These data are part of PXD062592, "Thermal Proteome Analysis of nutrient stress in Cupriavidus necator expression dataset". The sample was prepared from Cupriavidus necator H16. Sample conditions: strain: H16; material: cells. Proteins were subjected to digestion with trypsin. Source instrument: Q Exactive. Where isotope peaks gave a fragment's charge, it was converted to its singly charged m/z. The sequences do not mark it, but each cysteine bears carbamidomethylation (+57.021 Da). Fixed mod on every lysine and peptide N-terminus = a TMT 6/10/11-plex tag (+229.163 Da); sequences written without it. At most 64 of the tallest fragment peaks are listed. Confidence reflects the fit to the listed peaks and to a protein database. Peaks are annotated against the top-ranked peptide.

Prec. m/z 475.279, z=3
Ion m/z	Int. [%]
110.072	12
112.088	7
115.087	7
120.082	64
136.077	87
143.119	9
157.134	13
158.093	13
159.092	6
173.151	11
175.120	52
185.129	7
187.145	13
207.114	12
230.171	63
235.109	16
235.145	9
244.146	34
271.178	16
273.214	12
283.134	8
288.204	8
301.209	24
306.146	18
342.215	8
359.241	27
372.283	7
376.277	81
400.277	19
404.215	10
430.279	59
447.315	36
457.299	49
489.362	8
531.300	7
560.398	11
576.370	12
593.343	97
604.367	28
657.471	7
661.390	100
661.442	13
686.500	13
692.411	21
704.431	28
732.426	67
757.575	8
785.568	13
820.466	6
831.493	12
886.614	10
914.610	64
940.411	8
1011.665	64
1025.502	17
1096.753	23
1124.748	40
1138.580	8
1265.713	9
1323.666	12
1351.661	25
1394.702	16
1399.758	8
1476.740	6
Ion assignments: 175.12 (y1), 288.20 (y2), 359.24 (y3), 430.28 (y4), 593.34 (y5), 692.41 (y6), 820.47 (y8), 301.21 (b1), 400.28 (b2), 457.30 (b3), 604.37 (b4), 661.39 (b5), 732.43 (b6), 831.49 (b7), 158.09 (y1-NH3), 271.18 (y2-NH3), 342.22 (y3-NH3), 273.21 (a1), 372.28 (a2), 576.37 (a4), 704.43 (a6), 157.13 (internal-AI-CO), 185.13 (internal-AI), 207.11 (internal-YA-CO), 235.11 (internal-YA), 306.15 (internal-YAA), 112.09 (R-NH3 immonium), 120.08 (F immonium), 136.08 (Y immonium), 230.17 (intact tag)
Likeliest peptide: AVGFGAVYAAIR (high)
Formula: C64[13C]4H107N16[15N]O16 | Matched intensity: 60% | Source protein: Methyltransferase domain-containing protein (ubiE2, Q0K3Q3) | Location: 153-164 | Species: Cupriavidus necator | Neutral mass: 1422.815 Da | Stretches of unproven order: none